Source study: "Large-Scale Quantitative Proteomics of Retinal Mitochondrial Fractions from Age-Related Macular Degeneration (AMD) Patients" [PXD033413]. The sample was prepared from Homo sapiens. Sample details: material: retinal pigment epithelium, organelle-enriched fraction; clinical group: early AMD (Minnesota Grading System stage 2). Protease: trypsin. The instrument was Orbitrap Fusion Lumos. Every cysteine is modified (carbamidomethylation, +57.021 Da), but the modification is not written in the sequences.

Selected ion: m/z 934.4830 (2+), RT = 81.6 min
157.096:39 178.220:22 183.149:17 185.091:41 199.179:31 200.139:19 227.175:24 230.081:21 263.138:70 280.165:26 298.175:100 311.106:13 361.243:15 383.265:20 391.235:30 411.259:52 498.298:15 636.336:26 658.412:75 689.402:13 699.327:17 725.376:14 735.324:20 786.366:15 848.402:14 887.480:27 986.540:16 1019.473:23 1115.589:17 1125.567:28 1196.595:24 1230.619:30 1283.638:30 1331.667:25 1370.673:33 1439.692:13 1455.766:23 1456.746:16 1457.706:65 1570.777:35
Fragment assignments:
263.138	y(2) +PF
391.235	y(3) +K
636.336	y(6) +SSA
1125.567	y(11)
1196.595	y(12) +A
1283.638	y(13) +S
1370.673	y(14) +S
1457.706	y(15) +S
1570.777	y(16) +L
185.091	b(2) +SP
298.175	b(3) +I
411.259	b(4) +L
498.298	b(5) +S
1439.692	y(15)-18
280.165	b(3)-18
725.376	b(8)-18
157.096	a(2)
383.265	a(4)
199.179	int(IL-28)
200.139	int(AK)
227.175	int(IL)
Peptide call: SPILSSSASTSTLSSAKPF (99%)
PTMs: none
Elemental formula: C81H134N20O30
Mass error: -3.2 ppm
Intensity explained: 64%
Cleavages seen: 10 of 18
Protein match: Testis-expressed protein 2 (TEX2, Q8IWB9)
Taxon: Homo sapiens
Neutral mass: 1866.951 Da
Stretches of unproven order: S1-P2, S9-L13, S14-A16, P18-F19